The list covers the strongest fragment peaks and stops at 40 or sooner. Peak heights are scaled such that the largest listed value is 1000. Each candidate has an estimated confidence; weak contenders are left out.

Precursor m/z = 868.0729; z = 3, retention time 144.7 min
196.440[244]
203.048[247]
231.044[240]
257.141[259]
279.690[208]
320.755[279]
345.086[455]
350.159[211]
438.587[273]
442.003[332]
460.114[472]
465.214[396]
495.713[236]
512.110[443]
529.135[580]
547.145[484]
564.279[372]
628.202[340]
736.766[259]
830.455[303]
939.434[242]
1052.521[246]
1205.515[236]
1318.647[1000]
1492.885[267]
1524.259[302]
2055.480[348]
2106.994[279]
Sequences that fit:
1. C[+39.9949]SNDSVLAAVFHPMDANLIVTC[+57.0215]GK (prob. 40%)
Neutral mass: 2601.197 Da
Matched peaks: 465.214: y4, 564.279: y5, 1318.647: y12, 231.044: b2, 345.086: b3, 460.114: b4, 547.145: b5, 529.135: b5-H2O, 628.202: b6-H2O, 203.048: a2

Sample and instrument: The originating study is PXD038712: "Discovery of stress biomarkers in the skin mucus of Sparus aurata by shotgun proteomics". Sample: Sparus aurata. Conditions of this sample: material: skin mucus; treatment: hypoxia. For digestion, trypsin was used. Note that the instrument was Q Exactive.